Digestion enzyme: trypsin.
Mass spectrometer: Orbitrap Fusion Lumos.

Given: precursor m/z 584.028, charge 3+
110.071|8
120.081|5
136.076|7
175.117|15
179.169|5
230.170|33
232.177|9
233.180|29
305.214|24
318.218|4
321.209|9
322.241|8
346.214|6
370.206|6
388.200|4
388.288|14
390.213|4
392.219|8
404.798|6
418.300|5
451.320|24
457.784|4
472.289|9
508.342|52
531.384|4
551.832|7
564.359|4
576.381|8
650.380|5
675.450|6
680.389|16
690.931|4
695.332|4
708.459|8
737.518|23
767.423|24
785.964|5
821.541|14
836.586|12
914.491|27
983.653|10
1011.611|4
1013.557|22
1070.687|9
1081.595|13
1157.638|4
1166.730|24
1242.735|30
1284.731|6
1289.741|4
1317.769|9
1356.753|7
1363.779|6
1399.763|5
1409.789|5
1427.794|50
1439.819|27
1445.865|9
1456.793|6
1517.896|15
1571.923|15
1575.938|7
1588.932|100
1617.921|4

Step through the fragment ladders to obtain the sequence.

A neutral mass of 1749.062 Da follows from the precursor at m/z 584.028 with charge 3+.

Reading from the C-terminal end, the y series starts at water plus a proton (19.018):
y1 451.320: +432.302 = K(+304.21)
y2 508.342: +57.022 = G
y4 680.389: +172.047 = a gap consistent with D + G
y5 767.423: +87.034 = S
y6 914.491: +147.068 = F
y7 1013.557: +99.066 = V
Beyond the last y ion, up to the whole peptide (MH+): 736.51 = K(+304.21) with the terminal +304.21

Stepping through the b ions from the N-terminus, beginning from a proton (1.007):
b1 737.518: +736.511 = K(+304.21) with the terminal +304.21
b2 836.586: +99.068 = V
b3 983.653: +147.067 = F
b4 1070.687: +87.034 = S
b6 1242.735: +172.048 = a gap consistent with D + G
Step from the final b ion to the whole peptide (MH+ - H2O): 489.32 = a gap consistent with G + K(+304.21)

So far the sequence reads [TMTpro]-K[TMTpro]VFS<172.048>GK[TMTpro], with masses in place of the unread parts.

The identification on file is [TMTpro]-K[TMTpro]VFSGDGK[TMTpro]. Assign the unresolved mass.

GD accounts for the 172.048 gap (calc. 172.048).
The whole peptide comes to 1749.061 Da, against 1749.062 measured.

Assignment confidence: 0.99
Matched peaks:
m/z 120.081: imm. F
m/z 305.214: tag ion
m/z 451.320: y1+
m/z 508.342: y2+
m/z 564.359: b5++
m/z 650.380: b7++
m/z 680.389: y4+
m/z 737.518: b1+
m/z 767.423: y5+
m/z 836.586: b2+
m/z 914.491: y6+
m/z 983.653: b3+
m/z 1013.557: y7+
m/z 1070.687: b4+
m/z 1242.735: b6+